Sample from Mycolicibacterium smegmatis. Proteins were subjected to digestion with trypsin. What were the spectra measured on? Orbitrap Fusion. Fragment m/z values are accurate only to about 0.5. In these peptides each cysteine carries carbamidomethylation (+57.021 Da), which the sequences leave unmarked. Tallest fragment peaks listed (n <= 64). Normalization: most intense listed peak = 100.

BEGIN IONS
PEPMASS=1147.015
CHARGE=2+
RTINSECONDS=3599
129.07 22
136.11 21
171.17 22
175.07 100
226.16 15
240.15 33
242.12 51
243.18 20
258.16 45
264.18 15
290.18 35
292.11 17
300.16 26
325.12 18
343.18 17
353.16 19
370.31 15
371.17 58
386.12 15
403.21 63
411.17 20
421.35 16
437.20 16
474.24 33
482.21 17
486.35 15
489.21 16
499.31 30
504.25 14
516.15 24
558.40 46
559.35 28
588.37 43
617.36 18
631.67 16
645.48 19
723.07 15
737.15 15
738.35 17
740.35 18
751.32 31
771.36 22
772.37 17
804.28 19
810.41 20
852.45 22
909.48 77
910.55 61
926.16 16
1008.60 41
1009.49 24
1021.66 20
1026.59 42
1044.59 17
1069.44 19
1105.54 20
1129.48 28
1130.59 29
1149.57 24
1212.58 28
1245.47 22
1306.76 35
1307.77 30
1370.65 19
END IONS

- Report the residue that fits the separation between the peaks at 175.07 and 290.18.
  The separation is 115.11, consistent with aspartate (D) at residue mass 115.03.

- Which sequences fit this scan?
  #1 AGLEQYCTGTGM(ox)VGTYNAIDR: 99%

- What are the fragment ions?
  175.07 y1 +R; 290.18 y2 +D; 403.21 y3 +I; 474.24 y4 +A; 588.37 y5 +N; 751.32 y6 +Y; 852.45 y7 +T; 909.48 y8 +G; 1008.60 y9 +V; 1212.58 y11 +GM(ox); 1370.65 y13 +GT; 1026.59 y18++; 129.07 b2 +AG; 242.12 b3 +L; 371.17 b4 +E; 499.31 b5 +Q; 386.12 y3-NH3; 353.16 b4-H2O; 482.21 b5-NH3; 804.28 b7-H2O; 343.18 a4; 136.11 Imm-Y; 1009.49 y9 isotope

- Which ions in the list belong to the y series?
  y1, y2, y3, y4, y5, y6, y7, y8, y9, y11, y13 and y18.

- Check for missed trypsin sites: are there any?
  Missed cleavages: none.

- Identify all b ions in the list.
  b2, b3, b4 and b5.

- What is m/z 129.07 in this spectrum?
  Ion b2 is the peak at m/z 129.07: the first 2 residues (AG), charge 1+.